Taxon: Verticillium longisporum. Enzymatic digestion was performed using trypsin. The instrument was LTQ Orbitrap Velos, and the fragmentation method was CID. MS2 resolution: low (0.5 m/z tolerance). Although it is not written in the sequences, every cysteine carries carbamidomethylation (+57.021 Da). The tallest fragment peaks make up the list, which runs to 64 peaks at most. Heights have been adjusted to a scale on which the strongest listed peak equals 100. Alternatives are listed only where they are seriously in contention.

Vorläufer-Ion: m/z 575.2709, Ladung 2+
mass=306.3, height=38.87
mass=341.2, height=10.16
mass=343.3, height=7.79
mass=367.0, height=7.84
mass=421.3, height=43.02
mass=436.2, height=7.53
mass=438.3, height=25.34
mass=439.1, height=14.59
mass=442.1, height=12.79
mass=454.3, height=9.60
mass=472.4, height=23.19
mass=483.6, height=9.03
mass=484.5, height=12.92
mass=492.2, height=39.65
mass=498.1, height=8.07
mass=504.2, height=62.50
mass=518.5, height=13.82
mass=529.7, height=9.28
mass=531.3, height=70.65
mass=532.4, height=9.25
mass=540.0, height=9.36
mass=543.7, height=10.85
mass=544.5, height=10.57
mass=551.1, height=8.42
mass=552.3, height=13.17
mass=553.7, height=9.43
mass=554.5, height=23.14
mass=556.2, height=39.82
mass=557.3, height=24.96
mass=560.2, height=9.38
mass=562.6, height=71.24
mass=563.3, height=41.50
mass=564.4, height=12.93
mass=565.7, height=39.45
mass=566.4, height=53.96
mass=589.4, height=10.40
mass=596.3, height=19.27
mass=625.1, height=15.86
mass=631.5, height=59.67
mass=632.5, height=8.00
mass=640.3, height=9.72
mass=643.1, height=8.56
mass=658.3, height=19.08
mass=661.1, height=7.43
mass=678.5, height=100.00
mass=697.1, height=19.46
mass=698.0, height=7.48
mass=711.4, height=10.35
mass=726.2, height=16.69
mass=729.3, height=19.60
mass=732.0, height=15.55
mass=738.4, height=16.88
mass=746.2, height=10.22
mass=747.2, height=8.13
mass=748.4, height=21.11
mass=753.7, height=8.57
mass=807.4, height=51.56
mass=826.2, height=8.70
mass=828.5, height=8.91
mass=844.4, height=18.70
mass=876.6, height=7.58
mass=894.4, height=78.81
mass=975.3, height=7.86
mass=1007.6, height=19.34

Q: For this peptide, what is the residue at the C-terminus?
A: R = arginine.

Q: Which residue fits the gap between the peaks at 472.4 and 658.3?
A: gap=185.9; residue=tryptophan (W); residue mass=186.1

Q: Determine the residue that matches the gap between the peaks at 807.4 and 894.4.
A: A difference of 87.0 is observed; it matches serine (S), residue mass 87.0.

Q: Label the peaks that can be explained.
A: 306.3 = y2, 421.3 = y3, 492.2 = y4, 678.5 = y5, 807.4 = y6, 894.4 = y7, 1007.6 = y8, 504.2 = y8²⁺, 540.0 = y9²⁺, 343.3 = b4, 472.4 = b5, 658.3 = b6, 729.3 = b7, 844.4 = b8, 975.3 = b9, 876.6 = y7-H2O, 454.3 = b5-H2O, 640.3 = b6-H2O, 711.4 = b7-H2O, 566.4 = precursor-H2O²⁺

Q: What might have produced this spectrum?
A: AALSEWADMR (prob. 0.99)

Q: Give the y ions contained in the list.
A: y2, y3, y4, y5, y6, y7, y8 and y9.